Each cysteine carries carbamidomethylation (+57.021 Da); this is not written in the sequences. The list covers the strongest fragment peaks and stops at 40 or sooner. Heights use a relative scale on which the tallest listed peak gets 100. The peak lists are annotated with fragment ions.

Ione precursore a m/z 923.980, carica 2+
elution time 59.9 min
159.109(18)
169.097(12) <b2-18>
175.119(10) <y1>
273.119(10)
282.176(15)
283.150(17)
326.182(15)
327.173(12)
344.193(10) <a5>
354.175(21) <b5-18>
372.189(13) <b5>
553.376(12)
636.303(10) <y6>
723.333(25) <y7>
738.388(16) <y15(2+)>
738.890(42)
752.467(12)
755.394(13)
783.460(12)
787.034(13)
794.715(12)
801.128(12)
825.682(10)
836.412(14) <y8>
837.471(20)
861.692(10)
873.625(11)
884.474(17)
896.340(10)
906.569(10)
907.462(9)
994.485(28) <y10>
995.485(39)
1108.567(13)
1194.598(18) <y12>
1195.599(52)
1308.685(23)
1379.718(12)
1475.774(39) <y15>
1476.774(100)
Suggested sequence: SVGGAPALSLASLSSEASSR [0.90]
Modifications: none | Molecular formula: C76H131N23O30 | Calculated mass: 1845.9432 Da | Explained intensity: 28% | Bonds covered: 7 of 19 | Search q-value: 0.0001 | Species: Toxoplasma gondii | Order not fixed by the main ion series: S1-A5, P6-L8, S9-L10, A11-S12, S15-S19

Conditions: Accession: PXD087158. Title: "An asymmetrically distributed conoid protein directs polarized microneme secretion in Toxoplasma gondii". Taxonomy: Toxoplasma gondii ME49. Recorded for this sample: extract: streptavidin enrichment of biotinylated proteins, in-gel tryptic digest. The proteins were cleaved with trypsin.